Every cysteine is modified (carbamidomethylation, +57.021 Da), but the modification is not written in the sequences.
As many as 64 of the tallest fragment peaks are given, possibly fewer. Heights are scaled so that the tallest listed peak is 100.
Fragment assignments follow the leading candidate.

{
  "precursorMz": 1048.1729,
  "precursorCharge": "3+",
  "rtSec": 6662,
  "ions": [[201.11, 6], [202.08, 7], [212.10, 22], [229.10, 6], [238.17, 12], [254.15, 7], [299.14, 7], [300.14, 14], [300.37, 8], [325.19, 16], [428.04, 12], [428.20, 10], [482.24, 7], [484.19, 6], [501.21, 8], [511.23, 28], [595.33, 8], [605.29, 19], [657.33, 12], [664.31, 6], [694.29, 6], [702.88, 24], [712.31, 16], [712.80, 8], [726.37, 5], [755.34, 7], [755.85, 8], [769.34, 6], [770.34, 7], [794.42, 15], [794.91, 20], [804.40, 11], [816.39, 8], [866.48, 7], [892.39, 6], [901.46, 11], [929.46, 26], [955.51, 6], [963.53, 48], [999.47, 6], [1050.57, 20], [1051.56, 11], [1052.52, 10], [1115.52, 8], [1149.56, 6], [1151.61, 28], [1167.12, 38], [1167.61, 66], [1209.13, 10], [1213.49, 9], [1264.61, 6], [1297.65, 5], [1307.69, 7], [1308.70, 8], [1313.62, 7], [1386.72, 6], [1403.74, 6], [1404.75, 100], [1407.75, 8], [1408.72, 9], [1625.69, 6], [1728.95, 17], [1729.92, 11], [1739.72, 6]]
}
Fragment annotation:
mz,ion
238.17,y2 +SK(+4.03)
482.24,y4 +ED
595.33,y5 +I
866.48,y8 +GTL
963.53,y9 +P
1050.57,y10 +S
1151.61,y11 +T
1307.69,y13 +GV
1404.75,y14 +P
702.88,y14(2+)
1728.95,y17 +PNI
1167.12,y22(2+)
202.08,b2 +NS
299.14,b3 +P
501.21,b5 +MA
484.19,b5-NH3
712.31,b7-H3PO4
201.11,internal PM-CO
212.10,internal PN
229.10,internal PM
254.15,internal PGV
300.14,internal PMA
325.19,internal LPN
428.20,internal PMAQ
605.29,internal PPCHL
1167.61,y22(2+) isotope
1308.70,y13 isotope
Top candidate: NSPMAQT(+79.97)PPCHLPNIPGVTSPGTLIEDSK(+4.03)
Chance of being right: 99%
Chemical formula: C131H209[2H]4N36O47PS2 | Calculated mass: 3141.4814 Da | Error: +4.9 ppm | Explained intensity: 61% | Cleavages seen: 14 of 28 | Protein: Eukaryotic translation initiation factor 4E-binding protein 2 (EIF4EBP2, Q13542) | Organism: Homo sapiens | Residues whose order the peaks leave open: N1-S2, M4-A5, Q6-T7, P8-L12, P13-I15, G17-V18, G22-L24, E26-D27, S28-K29

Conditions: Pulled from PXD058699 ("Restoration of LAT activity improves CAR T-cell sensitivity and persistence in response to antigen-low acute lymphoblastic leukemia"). The sample was obtained from Homo sapiens. The protease here was trypsin. Run on Q Exactive HF-X, fragmented with HCD.